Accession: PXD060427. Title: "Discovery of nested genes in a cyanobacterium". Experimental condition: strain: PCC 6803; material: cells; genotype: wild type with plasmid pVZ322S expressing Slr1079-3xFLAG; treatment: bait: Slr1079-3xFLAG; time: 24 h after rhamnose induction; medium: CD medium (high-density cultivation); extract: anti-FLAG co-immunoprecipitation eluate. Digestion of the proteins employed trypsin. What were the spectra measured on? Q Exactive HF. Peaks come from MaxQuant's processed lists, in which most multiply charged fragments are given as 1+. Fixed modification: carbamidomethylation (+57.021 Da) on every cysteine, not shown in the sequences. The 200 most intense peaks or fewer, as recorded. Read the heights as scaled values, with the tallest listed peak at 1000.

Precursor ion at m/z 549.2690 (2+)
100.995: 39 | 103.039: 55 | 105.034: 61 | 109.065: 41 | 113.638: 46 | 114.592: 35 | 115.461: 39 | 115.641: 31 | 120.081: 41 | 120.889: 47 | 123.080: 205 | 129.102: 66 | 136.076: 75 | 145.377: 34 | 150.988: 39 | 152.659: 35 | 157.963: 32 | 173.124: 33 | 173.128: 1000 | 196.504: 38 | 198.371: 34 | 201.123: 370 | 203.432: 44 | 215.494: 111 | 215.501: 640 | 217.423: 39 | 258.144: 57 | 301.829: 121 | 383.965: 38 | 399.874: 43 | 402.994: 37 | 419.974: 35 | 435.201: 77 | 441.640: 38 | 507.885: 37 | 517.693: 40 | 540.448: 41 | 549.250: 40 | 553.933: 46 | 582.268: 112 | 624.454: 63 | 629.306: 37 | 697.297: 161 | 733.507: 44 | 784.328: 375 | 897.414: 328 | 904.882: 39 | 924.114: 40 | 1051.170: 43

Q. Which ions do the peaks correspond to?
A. 435.20: y3; 582.27: y4; 697.30: y5; 784.33: y6; 897.41: y7; 201.12: b2; 129.10: y1-H2O; 258.14: y2-NH3; 173.13: a2; 120.08: Imm-F

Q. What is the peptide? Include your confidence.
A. SIISDFCQK
Estimated probability: 99%

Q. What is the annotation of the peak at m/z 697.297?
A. That's y5 at m/z 697.297, in other words the last 5 residues (DFCQK), charge 1+.

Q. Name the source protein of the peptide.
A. CheY subfamily (sll0039, Q55447), residues 15 to 23.